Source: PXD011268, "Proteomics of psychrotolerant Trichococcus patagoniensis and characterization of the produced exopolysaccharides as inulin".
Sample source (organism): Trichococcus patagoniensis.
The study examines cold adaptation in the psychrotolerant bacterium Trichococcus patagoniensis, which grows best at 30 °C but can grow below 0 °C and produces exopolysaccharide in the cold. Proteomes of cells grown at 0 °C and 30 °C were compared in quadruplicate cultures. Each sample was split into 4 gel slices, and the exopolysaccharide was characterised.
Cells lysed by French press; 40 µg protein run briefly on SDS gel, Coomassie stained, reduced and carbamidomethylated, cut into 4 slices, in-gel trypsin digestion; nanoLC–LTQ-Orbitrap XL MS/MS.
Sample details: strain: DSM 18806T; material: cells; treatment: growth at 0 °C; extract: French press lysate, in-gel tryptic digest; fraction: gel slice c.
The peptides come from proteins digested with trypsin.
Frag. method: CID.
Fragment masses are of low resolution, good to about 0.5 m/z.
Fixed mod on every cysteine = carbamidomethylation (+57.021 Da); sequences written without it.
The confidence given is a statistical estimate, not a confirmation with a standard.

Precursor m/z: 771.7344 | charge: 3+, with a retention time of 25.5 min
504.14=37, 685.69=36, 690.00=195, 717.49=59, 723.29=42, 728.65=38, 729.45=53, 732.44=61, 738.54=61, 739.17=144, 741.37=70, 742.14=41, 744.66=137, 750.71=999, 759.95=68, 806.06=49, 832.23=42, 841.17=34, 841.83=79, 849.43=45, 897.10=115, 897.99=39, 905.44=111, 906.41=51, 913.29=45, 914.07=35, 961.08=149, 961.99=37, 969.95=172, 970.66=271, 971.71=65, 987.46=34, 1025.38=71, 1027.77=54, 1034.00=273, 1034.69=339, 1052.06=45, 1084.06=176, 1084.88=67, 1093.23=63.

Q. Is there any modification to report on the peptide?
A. Affirmative: oxidation on M2.

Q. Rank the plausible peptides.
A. VM[Oxidation]KEQAEGQATHEELKDLLK
Conf.: 99%
Other contenders: none in contention

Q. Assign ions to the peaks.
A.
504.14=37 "b4", 685.69=36 "?", 690.00=195 "y18^3", 717.49=59 "?", 723.29=42 "?", 728.65=38 "?", 729.45=53 "y6", 732.44=61 "?", 738.54=61 "?", 739.17=144 "?", 741.37=70 "y13^2", 742.14=41 "?", 744.66=137 "?", 750.71=999 "?", 759.95=68 "?", 806.06=49 "y14^2", 832.23=42 "?", 841.17=34 "?", 841.83=79 "?", 849.43=45 "b15^2", 897.10=115 "?", 897.99=39 "?", 905.44=111 "y16^2", 906.41=51 "?", 913.29=45 "?", 914.07=35 "?", 961.08=149 "y17-H2O^2", 961.99=37 "?", 969.95=172 "y17^2", 970.66=271 "?", 971.71=65 "?", 987.46=34 "y8", 1025.38=71 "?", 1027.77=54 "?", 1034.00=273 "y18^2", 1034.69=339 "?", 1052.06=45 "?", 1084.06=176 "b19^2", 1084.88=67 "?", 1093.23=63 "?".

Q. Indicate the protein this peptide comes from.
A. Argininosuccinate synthase (argG, A0A2T5IMJ8), residues 400 to 419.

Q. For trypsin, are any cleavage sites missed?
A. The missed-cleavage count is 2, with no cut after K3 and K16.

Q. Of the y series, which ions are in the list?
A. y6, y8, y13, y14, y16, y17 and y18.